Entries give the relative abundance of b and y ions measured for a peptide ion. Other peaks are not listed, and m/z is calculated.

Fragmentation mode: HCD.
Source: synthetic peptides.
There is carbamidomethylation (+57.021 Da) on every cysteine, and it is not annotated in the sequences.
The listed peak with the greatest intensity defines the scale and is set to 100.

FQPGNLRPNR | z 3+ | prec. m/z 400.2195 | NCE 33
> [462.262]=100 y8 2+
> [175.119]=11 y1
> [386.215]=8 y3
> [413.736]=7 y7 2+
> [276.134]=5 b2
> [526.291]=3 y9 2+
> [328.204]=1 y5 2+
> [385.225]=1 y6 2+

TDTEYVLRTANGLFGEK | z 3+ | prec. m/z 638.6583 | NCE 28
> [849.446]=100 y15 2+
> [734.401]=76 y13 2+
> [217.082]=34 b2
> [798.923]=34 y14 2+
> [652.870]=32 y12 2+
> [906.960]=27 y16 2+
> [603.336]=18 y11 2+
> [147.113]=7 y1
> [764.394]=7 y7
> [318.130]=6 b3
> [333.177]=6 y3
> [546.793]=6 y10 2+
> [978.489]=5 b8
> [447.172]=4 b4
> [480.245]=4 y4
> [650.351]=3 y6
> [936.479]=3 y9
> [835.431]=2 y8

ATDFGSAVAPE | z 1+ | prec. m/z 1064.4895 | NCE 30
> [245.113]=100 y2
> [650.278]=93 b7
> [749.346]=46 b8
> [579.241]=42 b6
> [288.119]=39 b3
> [316.150]=30 y3
> [492.209]=26 b5
> [820.384]=24 b9
> [435.187]=18 b4

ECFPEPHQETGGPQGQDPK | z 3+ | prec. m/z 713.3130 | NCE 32
> [244.166]=100 y2
> [738.347]=55 y14 2+
> [851.395]=35 y16 2+
> [290.081]=34 b2
> [924.929]=17 y17 2+
> [544.273]=11 y5
> [689.821]=11 y13 2+
> [883.427]=10 y9
> [984.474]=9 y10
> [769.384]=8 y7
> [1113.517]=8 y11
> [1241.576]=7 y12
> [147.113]=5 y1
> [385.196]=5 y7 2+
> [826.405]=5 y8
> [359.193]=4 y3
> [437.149]=4 b3
> [672.331]=3 y6
> [802.869]=3 y15 2+
> [413.706]=2 y8 2+
> [1378.635]=2 y13
> [1475.687]=2 y14

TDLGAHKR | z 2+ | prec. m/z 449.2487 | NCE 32
> [568.331]=100 y5
> [341.211]=46 y6 2+
> [217.082]=43 b2
> [681.415]=40 y6
> [175.119]=38 y1
> [284.669]=20 y5 2+
> [440.273]=19 y3
> [398.725]=16 y7 2+
> [511.310]=15 y4
> [303.214]=11 y2
> [796.442]=11 y7
> [256.159]=7 y4 2+

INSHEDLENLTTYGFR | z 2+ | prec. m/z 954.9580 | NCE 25
> [841.394]=100 y14 2+
> [797.878]=89 y13 2+
> [1328.648]=82 y11
> [971.495]=70 y8
> [1100.537]=68 y9
> [1457.691]=67 y12
> [581.268]=64 b5
> [938.421]=59 b8
> [744.367]=54 y6
> [898.416]=53 y15 2+
> [696.295]=51 b6
> [452.225]=44 b4
> [1213.621]=43 y10
> [379.209]=42 y3
> [809.379]=41 b7
> [643.320]=39 y5
> [542.272]=33 y4
> [1165.548]=32 b10
> [857.452]=29 y7
> [1052.464]=18 b9
> [175.119]=17 y1
> [1266.596]=12 b11
> [1530.707]=10 b13
> [228.134]=8 b2
> [1367.644]=8 b12
> [315.166]=7 b3
> [1681.782]=7 y14
> [1594.750]=6 y13
> [322.187]=4 y2
> [1734.797]=3 b15
> [1587.729]=2 b14

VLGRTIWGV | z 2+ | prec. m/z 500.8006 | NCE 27
> [788.441]=100 y7
> [826.493]=46 b7
> [640.414]=39 b6
> [901.525]=31 y8
> [175.108]=29 y2
> [883.515]=24 b8
> [213.160]=16 b2
> [361.187]=14 y3
> [442.261]=10 b8 2+
> [118.086]=9 y1
> [413.750]=5 b7 2+
> [451.266]=5 y8 2+
> [527.330]=3 b5
> [426.282]=2 b4
> [731.420]=1 y6

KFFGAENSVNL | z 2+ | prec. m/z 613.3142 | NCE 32
> [246.145]=100 y2
> [881.415]=83 b8
> [980.484]=64 b9
> [680.340]=31 b6
> [794.383]=30 b7
> [132.102]=26 y1
> [551.298]=25 b5
> [441.211]=22 b8 2+
> [1094.526]=18 b10
> [423.239]=14 b3
> [276.171]=10 b2
> [480.261]=4 b4
> [397.695]=3 b7 2+
> [340.674]=2 b6 2+
> [345.213]=2 y3
> [950.458]=2 y9

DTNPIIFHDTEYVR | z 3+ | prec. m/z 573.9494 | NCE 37
> [1066.495]=100 y8
> [919.427]=79 y7
> [460.217]=75 y7 2+
> [782.368]=75 y6
> [667.341]=71 y5
> [1179.579]=55 y9
> [175.119]=40 y1
> [533.751]=33 y8 2+
> [217.082]=24 b2
> [590.293]=23 y9 2+
> [437.251]=19 y3
> [274.187]=18 y2
> [695.362]=17 y11 2+
> [646.835]=11 y10 2+
> [566.293]=8 y4
> [1292.663]=7 y10

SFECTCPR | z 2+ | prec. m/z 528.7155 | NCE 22
> [822.323]=100 y6
> [693.281]=61 y5
> [235.108]=60 b2
> [411.665]=32 y6 2+
> [533.250]=30 y4
> [272.172]=25 y2
> [364.150]=19 b3
> [485.199]=18 y7 2+
> [432.202]=16 y3
> [524.181]=5 b4
> [347.144]=4 y5 2+
> [785.259]=3 b6

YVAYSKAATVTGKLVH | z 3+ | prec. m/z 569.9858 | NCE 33
> [156.077]=100 y1
> [723.409]=73 y14 2+
> [263.139]=63 b2
> [654.393]=34 y6
> [606.359]=27 y12 2+
> [255.145]=24 y2
> [553.346]=19 y5
> [687.891]=19 y13 2+
> [996.584]=18 y10
> [334.176]=16 b3
> [925.547]=16 y9
> [854.509]=15 y8
> [562.843]=14 y11 2+
> [368.229]=12 y3
> [753.462]=12 y7
> [327.700]=11 y6 2+
> [772.943]=11 y15 2+
> [496.324]=4 y4
> [498.795]=4 y10 2+
> [955.488]=4 b9
> [277.176]=3 y5 2+
> [377.235]=3 y7 2+
> [1124.679]=3 y11
> [1211.711]=3 y12
> [463.277]=2 y9 2+
> [783.404]=2 b7
> [427.758]=1 y8 2+
> [497.239]=1 b4
> [727.406]=1 b14 2+